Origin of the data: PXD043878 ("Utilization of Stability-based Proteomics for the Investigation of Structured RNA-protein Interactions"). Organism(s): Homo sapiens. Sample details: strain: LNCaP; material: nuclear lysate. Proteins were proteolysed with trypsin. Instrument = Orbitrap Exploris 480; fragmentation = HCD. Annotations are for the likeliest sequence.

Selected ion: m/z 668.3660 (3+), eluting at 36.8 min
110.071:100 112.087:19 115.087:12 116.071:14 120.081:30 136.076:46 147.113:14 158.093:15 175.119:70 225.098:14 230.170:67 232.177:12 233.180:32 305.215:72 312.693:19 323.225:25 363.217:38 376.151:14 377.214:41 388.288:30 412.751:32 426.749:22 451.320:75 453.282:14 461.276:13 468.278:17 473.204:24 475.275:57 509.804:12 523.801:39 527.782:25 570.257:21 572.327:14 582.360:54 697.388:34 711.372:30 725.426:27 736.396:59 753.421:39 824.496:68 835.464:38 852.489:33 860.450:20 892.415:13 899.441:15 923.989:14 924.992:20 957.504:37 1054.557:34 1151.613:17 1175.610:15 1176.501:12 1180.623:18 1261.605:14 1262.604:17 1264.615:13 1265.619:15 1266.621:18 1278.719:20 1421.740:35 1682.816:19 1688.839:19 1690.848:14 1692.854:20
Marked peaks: y1 +K[+304.2071] 451.320 | y2 +M 582.360 | y3 +D 697.388 | y4 +Y 860.450 | y5 +P 957.504 | y6 +P 1054.557 | y6(2+) 527.782 | y7 +P 1151.613 | b1 +[+304.2071]-Y 468.278 | b2(2+) +R 312.693 | b3 +E 753.421 | b3(2+) 377.214 | b4 +V 852.489 | b4(2+) 426.749 | b5(2+) +P 475.275 | b6(2+) +P 523.801 | b7(2+) +P 572.327 | b9 +YD 1421.740 | b9(2+) 711.372 | b3-NH3 736.396 | b4-NH3 835.464 | a3 725.426 | a4 824.496 | int(PYD) 376.151 | int(PPYD) 473.204 | int(PPPYD) 570.257 | immonium R-NH3 112.087 | immonium Y 136.076 | intact tag 305.215
ID: [+304.2071]-YREVPPPYDMK[+304.2071] [99%]
Chemical formula: C80[13C]14H145N17[15N]4O24S; Calculated monoisotopic mass: 2002.0843 Da; Mass error: -4.1 ppm; Matched intensity: 56%; Cleavages seen: 10 of 10; Precursor neutral mass: 2002.076 Da